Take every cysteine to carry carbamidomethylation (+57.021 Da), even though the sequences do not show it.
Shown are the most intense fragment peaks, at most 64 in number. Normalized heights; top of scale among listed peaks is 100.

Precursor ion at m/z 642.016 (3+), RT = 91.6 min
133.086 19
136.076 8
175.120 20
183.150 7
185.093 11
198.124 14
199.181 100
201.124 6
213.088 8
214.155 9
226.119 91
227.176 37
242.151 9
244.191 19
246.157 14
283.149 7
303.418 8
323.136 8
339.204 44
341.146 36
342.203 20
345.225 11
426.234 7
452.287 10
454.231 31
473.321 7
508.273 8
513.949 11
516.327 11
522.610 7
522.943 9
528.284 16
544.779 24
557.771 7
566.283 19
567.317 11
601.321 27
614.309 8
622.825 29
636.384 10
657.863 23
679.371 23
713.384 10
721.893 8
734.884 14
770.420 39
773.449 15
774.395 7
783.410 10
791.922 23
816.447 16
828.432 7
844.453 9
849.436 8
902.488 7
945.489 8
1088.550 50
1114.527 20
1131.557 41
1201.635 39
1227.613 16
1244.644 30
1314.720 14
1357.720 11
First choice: not identified
Neutral mass: 1923.026 Da

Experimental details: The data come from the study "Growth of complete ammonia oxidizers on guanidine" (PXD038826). The sample was taken from Candidatus Nitrospira inopinata. Enzyme used for proteolysis: trypsin. The spectra come from Q Exactive HF, and fragmentation was by HCD.